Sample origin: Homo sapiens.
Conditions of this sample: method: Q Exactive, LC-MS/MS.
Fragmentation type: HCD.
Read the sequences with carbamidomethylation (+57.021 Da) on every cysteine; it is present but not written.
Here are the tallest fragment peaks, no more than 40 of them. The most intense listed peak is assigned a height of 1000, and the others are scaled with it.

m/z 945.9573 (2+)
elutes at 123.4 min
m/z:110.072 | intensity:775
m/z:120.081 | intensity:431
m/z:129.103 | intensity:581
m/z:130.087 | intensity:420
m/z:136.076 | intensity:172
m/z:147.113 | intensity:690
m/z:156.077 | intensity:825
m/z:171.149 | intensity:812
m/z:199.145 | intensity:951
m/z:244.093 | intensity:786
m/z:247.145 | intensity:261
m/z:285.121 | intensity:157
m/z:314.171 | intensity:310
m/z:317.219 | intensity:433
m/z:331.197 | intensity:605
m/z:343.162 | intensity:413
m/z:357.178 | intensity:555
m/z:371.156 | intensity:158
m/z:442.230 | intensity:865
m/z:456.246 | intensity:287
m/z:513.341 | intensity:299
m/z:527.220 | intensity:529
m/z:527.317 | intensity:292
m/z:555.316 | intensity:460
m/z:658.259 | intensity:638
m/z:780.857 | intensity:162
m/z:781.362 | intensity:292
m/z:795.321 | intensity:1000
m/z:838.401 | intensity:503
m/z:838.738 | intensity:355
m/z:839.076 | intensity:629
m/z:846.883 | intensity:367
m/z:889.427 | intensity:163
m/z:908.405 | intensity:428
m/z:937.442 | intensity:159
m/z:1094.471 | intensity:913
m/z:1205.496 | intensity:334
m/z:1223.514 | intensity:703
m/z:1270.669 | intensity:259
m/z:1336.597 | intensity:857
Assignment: VVDQILEGEIHMGGQEH, probability 0.99
PTMs: none; Elemental formula: C80H127N23O28S; Precursor mass error: +3.1 ppm; Organism: Homo sapiens; Precursor neutral mass: 1889.900 Da
Interpreted peaks: 110.072 is immonium H, 156.077 is y1, 171.149 is a2, 199.145 is b2, 244.093 is int DQ, 285.121 is y2, 314.171 is b3, 343.162 is int VDQ, 357.178 is int DQI, 442.230 is b4, 456.246 is int VDQI, 527.220 is y5, 527.317 is a5, 555.316 is b5, 658.259 is y6, 780.857 is y14-NH3 2+, 781.362 is y14-NH3 2+ isotope, 795.321 is y7, 846.883 is y15 2+, 908.405 is y8, 937.442 is p-NH3 2+, 1094.471 is y10, 1205.496 is y11-H2O, 1223.514 is y11, 1336.597 is y12